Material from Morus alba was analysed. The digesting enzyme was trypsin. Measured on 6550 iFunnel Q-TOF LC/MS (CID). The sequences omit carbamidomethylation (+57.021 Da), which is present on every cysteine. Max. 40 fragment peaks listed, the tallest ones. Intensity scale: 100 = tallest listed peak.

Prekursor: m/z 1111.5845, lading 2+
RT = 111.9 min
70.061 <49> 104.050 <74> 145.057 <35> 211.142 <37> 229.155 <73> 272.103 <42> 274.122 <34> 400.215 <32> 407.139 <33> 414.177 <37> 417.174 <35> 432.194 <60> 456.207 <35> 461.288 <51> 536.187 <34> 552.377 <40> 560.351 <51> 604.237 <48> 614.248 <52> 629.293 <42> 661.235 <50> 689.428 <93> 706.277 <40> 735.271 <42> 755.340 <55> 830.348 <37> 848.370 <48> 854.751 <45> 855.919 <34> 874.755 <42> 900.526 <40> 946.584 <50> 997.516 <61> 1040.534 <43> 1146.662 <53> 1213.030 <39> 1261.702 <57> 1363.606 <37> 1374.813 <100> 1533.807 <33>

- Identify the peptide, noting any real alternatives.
  1. AAMGTMDGIIDTVSAVHPLLPL (prob. 0.99)

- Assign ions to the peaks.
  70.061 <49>[?] 104.050 <74>[Imm-M] 145.057 <35>[?] 211.142 <37>[?] 229.155 <73>[y2] 272.103 <42>[?] 274.122 <34>[b3] 400.215 <32>[?] 407.139 <33>[?] 414.177 <37>[b5-H2O] 417.174 <35>[?] 432.194 <60>[b5] 456.207 <35>[?] 461.288 <51>[int. HPLL] 536.187 <34>[?] 552.377 <40>[y5] 560.351 <51>[?] 604.237 <48>[?] 614.248 <52>[?] 629.293 <42>[?] 661.235 <50>[?] 689.428 <93>[y6] 706.277 <40>[?] 735.271 <42>[b8] 755.340 <55>[?] 830.348 <37>[b9-H2O] 848.370 <48>[b9] 854.751 <45>[?] 855.919 <34>[?] 874.755 <42>[?] 900.526 <40>[?] 946.584 <50>[y9] 997.516 <61>[b20²⁺] 1040.534 <43>[y20²⁺] 1146.662 <53>[?] 1213.030 <39>[?] 1261.702 <57>[y12] 1363.606 <37>[b14] 1374.813 <100>[y13] 1533.807 <33>[?]

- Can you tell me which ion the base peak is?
  Peak at m/z 1374.813, assigned y13: the last 13 residues (IDTVSAVHPLLPL), charge 1+.

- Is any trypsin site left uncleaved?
  Zero.

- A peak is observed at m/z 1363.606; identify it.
  Peak at m/z 1363.606, assigned b14: the first 14 residues (AAMGTMDGIIDTVS), charge 1+.